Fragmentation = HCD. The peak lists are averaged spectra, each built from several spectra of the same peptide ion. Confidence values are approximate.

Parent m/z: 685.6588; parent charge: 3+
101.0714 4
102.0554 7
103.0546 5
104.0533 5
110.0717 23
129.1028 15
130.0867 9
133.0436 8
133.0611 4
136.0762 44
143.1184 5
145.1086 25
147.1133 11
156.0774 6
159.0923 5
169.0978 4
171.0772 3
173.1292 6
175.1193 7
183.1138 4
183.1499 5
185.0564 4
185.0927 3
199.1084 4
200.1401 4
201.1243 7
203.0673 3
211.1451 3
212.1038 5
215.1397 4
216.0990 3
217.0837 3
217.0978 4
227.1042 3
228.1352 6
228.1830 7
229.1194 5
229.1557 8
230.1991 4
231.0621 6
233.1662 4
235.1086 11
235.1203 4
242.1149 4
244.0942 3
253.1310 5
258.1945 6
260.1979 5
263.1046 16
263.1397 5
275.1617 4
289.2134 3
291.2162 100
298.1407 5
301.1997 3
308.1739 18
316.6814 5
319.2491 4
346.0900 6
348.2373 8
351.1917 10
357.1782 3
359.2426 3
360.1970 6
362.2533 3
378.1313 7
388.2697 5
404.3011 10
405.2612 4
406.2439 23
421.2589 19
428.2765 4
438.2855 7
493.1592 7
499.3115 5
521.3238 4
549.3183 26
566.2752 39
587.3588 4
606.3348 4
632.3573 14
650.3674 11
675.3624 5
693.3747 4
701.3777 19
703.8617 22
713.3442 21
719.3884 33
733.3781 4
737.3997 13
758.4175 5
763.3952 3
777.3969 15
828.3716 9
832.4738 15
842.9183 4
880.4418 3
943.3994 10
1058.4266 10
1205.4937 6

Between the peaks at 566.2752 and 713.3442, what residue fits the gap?
The spacing of 147.0690 matches phenylalanine (F), whose residue mass is 147.0684.

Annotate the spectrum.
  291.22 y1
  406.24 y2
  566.28 y3
  713.34 y4
  357.18 y4 2+
  828.37 y5
  943.40 y6
  1058.43 y7
  1205.49 y8
  308.17 b1
  421.26 b2
  549.32 b3
  650.37 b4
  737.40 b5
  632.36 b4-H2O
  719.39 b5-H2O
  832.47 b6-H2O
  521.32 a3
  173.13 internal-SI-CO
  183.11 internal-SI-H2O
  201.12 internal-SI
  203.07 internal-DD-CO
  231.06 internal-DD
  235.11 internal-FD-CO
  263.10 internal-FD
  346.09 internal-DDD
  378.13 internal-FDD
  493.16 internal-FDDD
  101.07 immonium Q
  133.04 immonium C(cam)
  136.08 immonium Y
  145.11 whole tag

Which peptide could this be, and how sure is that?
1. (+144.10)-YIQTSIFDDDFC(+57.02)DK(+144.10) | 0.99

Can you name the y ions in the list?
y1, y2, y3, y4, y5, y6, y7 and y8.

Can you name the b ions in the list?
b1, b2, b3, b4 and b5.

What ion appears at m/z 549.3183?
At m/z 549.3183 the ion is b3, which denotes the first 3 residues (YIQ), charge 1+.